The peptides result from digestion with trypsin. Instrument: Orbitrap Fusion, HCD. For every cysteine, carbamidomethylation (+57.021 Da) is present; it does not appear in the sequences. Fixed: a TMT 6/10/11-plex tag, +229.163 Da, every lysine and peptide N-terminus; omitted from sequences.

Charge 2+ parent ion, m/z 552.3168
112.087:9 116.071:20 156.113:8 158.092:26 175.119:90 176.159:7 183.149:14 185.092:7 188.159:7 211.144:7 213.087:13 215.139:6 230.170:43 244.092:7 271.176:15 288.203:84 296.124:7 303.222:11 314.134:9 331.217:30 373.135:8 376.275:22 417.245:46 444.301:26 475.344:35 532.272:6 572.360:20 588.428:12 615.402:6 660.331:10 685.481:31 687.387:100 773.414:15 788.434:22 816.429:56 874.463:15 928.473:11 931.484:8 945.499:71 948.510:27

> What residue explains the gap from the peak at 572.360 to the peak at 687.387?
Gap of 115.027 observed, consistent with residue mass 115.027 for aspartate (D).

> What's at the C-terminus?
R, that is, arginine.

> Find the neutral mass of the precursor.
Taking the proton mass 1.00728 off the m/z and then multiplying by 2 gives 1102.619 Da.

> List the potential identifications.
TIQDEIR
Certainty: 0.99

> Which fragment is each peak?
175.119 y1
288.203 y2
417.245 y3
532.272 y4
660.331 y5
773.414 y6
331.217 b1
444.301 b2
572.360 b3
687.387 b4
816.429 b5
158.092 y1-NH3
271.176 y2-NH3
303.222 a1
788.434 a5
244.092 int QD
373.135 int QDE
112.087 Imm-R-NH3
230.170 cleaved tag

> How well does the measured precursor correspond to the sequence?
A theoretical m/z of 552.3165 puts the error at +0.5 ppm.

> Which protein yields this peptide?
Coronin (coro, A0A0B4KEJ7), residues 466 to 472.